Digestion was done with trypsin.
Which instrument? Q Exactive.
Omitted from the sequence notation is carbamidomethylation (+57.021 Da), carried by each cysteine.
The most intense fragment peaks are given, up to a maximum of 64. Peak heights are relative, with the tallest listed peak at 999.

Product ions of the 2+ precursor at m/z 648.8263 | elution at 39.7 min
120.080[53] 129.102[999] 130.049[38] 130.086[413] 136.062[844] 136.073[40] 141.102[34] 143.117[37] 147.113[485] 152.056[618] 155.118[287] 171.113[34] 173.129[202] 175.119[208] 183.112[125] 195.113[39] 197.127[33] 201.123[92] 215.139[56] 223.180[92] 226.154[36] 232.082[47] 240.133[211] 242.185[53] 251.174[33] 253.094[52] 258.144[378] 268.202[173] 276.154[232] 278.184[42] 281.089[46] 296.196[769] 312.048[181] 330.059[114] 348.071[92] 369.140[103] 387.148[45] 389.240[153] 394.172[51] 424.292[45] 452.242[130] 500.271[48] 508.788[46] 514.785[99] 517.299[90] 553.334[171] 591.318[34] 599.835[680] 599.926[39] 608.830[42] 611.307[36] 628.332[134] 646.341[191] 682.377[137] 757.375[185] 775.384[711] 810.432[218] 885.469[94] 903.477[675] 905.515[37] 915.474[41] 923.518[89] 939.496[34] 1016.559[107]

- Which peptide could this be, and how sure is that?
  S[Phospho]LLKEEQLEK (almost certain)

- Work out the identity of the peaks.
  - y1 +K, 147.11
- y2 +E, 276.15
- y3 +L, 389.24
- y4 +Q, 517.30
- y5 +E, 646.34
- y6 +E, 775.38
- y7 +K, 903.48
- y7 2+, 452.24
- y8 +L, 1016.56
- y8 2+, 508.79
- b2 +S[Phospho]L, 281.09
- b3 +L, 394.17
- y1-H2O, 129.10
- y1-NH3, 130.09
- y2-H2O, 258.14
- y4-NH3, 500.27
- y5-H2O, 628.33
- y6-H2O, 757.38
- y7-H2O, 885.47
- b2-H3PO4, 183.11
- b3-H3PO4, 296.20
- b4-H3PO4, 424.29
- b5-H3PO4, 553.33
- b6-H3PO4, 682.38
- b7-H3PO4, 810.43
- b8-H3PO4, 923.52
- a2, 253.09
- precursor-H3PO4 2+, 599.84
- internal LK, 242.19
- internal EEQ-H2O, 369.14
- internal EEQ, 387.15

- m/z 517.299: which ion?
  The ion observed at m/z 517.299 is y4. It represents the last 4 residues (QLEK), charge 1+.

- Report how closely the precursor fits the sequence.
  The m/z should be 648.8260 in theory, so the error is +0.5 ppm.